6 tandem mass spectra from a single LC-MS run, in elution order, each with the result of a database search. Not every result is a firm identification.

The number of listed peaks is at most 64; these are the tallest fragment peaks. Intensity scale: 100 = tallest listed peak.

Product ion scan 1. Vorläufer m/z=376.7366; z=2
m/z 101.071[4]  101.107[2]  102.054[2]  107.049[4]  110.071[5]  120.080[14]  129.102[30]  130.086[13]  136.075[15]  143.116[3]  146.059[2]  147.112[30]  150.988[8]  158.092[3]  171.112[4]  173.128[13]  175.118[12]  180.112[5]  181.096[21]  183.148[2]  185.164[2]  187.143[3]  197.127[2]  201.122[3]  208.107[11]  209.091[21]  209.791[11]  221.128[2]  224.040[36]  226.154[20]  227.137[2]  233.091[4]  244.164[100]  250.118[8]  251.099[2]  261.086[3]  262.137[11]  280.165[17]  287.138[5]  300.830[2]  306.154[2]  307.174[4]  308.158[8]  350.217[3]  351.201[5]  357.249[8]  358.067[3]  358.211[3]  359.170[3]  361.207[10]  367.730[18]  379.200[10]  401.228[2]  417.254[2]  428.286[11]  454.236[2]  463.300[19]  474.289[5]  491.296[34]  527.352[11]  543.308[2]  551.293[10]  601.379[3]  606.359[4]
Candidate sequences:
1) QPVAIPK (prob. 98%)
Mods: none; Theoretical neutral mass: 751.4592 Da; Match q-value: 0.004; Order not shown by the fragments: Q1-P2
Assignments: {"101.071": "a1+", "101.107": "imm(K)", "129.102": "y1-H2O+", "130.086": "y1-NH3+", "143.116": "int VA-CO", "147.112": "y1+", "171.112": "int VA", "197.127": "int PV", "208.107": "b2-H2O+", "209.091": "b2-NH3+", "226.154": "y2-H2O+", "227.137": "y2-NH3+", "244.164": "y2+", "307.174": "b3-H2O+", "308.158": "b3-NH3+", "357.249": "y3+", "367.730": "parent-H2O++", "379.200": "b4-NH3+", "428.286": "y4+", "491.296": "b5-H2O+", "527.352": "y5+", "606.359": "b6+"}

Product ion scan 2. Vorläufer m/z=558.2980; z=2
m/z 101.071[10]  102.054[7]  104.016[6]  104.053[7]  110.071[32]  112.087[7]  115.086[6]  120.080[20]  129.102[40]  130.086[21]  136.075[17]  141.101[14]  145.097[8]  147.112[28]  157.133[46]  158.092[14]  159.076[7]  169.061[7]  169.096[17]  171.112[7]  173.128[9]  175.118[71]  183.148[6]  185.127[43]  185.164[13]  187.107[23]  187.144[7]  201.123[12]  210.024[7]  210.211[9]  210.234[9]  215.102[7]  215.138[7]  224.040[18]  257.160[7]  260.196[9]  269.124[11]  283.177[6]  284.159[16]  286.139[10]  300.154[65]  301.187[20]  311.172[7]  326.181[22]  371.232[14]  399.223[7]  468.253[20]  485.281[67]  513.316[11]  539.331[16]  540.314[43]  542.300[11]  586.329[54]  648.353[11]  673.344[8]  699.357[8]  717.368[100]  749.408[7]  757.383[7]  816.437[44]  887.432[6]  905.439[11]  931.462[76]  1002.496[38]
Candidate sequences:
1) IADVMTPGGVR (prob. 99%)
Mods: none; Theoretical neutral mass: 1114.5805 Da; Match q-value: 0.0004; Order not shown by the fragments: P7-V10
Assignments: {"104.053": "imm(M)", "112.087": "imm(R-NH3)", "157.133": "a2+", "158.092": "y1-NH3+", "175.118": "y1+", "185.127": "b2+", "187.107": "int DV-CO", "215.102": "int DV", "257.160": "y2-NH3+", "286.139": "int ADV", "300.154": "b3+", "311.172": "int PGGV", "399.223": "b4+", "468.253": "y5-NH3+", "485.281": "y5+", "586.329": "y6+", "699.357": "y7-H2O+", "717.368": "y7+", "816.437": "y8+", "931.462": "y9+", "1002.496": "y10+"}

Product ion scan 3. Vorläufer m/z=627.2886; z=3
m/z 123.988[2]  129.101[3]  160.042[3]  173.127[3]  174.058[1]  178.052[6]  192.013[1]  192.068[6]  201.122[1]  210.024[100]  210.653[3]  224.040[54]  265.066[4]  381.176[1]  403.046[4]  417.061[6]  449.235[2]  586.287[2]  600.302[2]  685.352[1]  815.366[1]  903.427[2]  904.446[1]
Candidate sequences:
1) QSVTVEDSMSMVHASSGK (prob. 60%)
Assignments: {"129.101": "y1-H2O+", "449.235": "y5+", "586.287": "y6+", "685.352": "y7+", "903.427": "y9+"}

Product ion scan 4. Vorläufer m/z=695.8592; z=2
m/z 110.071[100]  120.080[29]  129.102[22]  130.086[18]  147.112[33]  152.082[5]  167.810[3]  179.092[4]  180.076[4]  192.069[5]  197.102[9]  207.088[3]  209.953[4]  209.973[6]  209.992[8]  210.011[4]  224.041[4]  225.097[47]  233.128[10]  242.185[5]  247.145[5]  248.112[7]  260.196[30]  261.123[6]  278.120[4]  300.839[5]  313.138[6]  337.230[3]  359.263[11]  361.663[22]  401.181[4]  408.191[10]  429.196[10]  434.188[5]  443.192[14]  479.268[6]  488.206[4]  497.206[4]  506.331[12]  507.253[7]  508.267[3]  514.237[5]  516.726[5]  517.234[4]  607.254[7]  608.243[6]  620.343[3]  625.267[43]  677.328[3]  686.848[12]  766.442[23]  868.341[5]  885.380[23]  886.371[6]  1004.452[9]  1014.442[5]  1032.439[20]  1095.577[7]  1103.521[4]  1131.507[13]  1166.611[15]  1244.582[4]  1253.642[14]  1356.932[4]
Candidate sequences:
1) HSASNQPYFVLK (prob. 99%)
Mods: none; Theoretical neutral mass: 1389.7041 Da; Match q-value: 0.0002; Order not shown by the fragments: S4-N5
Assignments: {"110.071": "imm(H)", "120.080": "imm(F)", "129.102": "y1-H2O+", "130.086": "y1-NH3+", "147.112": "y1+", "197.102": "a2+", "207.088": "b2-H2O+", "225.097": "b2+", "233.128": "int PY-CO", "242.185": "y2-H2O+", "247.145": "int FV", "260.196": "y2+", "261.123": "int PY", "278.120": "b3-H2O+", "313.138": "b6++", "359.263": "y3+", "361.663": "b7++", "408.191": "int PYF", "434.188": "b8-H2O++", "443.192": "b8++", "497.206": "b5+", "506.331": "y4+", "516.726": "b9++", "607.254": "b6-H2O+", "608.243": "b6-NH3+", "620.343": "int PYFVL", "625.267": "b6+", "686.848": "parent-H2O++", "766.442": "y6+", "868.341": "b8-NH3+", "885.380": "b8+", "1004.452": "a9+", "1014.442": "b9-H2O+", "1032.439": "b9+", "1095.577": "y9+", "1103.521": "a10+", "1131.507": "b10+", "1166.611": "y10+", "1244.582": "b11+", "1253.642": "y11+"}

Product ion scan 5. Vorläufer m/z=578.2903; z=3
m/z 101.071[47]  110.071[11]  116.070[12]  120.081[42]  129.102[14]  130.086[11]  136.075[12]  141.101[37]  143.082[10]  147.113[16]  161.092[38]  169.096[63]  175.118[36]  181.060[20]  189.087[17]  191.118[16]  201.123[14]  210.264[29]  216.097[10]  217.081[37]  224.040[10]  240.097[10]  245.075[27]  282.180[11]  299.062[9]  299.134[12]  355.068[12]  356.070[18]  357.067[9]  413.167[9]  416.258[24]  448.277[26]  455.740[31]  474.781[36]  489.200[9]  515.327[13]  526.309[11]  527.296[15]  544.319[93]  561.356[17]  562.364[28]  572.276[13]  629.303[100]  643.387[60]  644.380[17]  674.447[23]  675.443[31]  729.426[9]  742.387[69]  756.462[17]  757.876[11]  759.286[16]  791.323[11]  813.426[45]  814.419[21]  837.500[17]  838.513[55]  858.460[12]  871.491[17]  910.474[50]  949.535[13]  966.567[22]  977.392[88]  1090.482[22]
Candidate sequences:
1) AFGRDDEADLVQQLR (prob. 99%)
Mods: none; Theoretical neutral mass: 1731.8540 Da; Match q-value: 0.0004; Order not shown by the fragments: A1-F2, G3-E7, Q13-L14
Assignments: {"101.071": "imm(Q)", "120.081": "imm(F)", "175.118": "y1+", "191.118": "a2+", "416.258": "y3+", "489.200": "b9++", "526.309": "y4-H2O+", "527.296": "y4-NH3+", "544.319": "y4+", "572.276": "parent-H2O+++", "643.387": "y5+", "756.462": "y6+", "757.876": "y13++", "791.323": "b7+", "871.491": "y7+", "977.392": "b9+", "1090.482": "b10+"}

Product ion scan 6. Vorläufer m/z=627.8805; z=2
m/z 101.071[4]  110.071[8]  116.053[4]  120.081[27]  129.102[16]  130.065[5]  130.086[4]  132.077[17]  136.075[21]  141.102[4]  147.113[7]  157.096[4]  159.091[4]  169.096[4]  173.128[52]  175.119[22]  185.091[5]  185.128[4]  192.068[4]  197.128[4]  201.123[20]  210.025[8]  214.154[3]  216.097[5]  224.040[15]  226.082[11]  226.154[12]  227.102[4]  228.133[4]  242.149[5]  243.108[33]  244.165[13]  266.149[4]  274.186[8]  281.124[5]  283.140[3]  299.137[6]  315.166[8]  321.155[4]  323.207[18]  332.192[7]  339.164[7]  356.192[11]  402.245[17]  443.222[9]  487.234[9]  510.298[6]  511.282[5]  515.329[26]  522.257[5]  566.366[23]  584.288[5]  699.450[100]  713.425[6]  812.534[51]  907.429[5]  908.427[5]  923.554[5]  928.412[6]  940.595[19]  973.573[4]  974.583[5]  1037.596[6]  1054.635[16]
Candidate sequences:
1) SLNQLALLQVR (prob. 98%)
Mods: none; Theoretical neutral mass: 1253.7456 Da; Order not shown by the fragments: S1-L2, A6-L7
Assignments: {"101.071": "imm(Q)", "173.128": "a2+", "175.119": "y1+", "185.128": "int LA", "201.123": "b2+", "214.154": "int QL-CO", "228.133": "int LN", "242.149": "int QL", "243.108": "int NQ", "274.186": "y2+", "315.166": "b3+", "356.192": "int LNQ", "402.245": "y3+", "443.222": "b4+", "515.329": "y4+", "699.450": "y6+", "812.534": "y7+", "940.595": "y8+", "1054.635": "y9+"}

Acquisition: Proteolytic enzyme: trypsin. Data acquired on Q Exactive HF.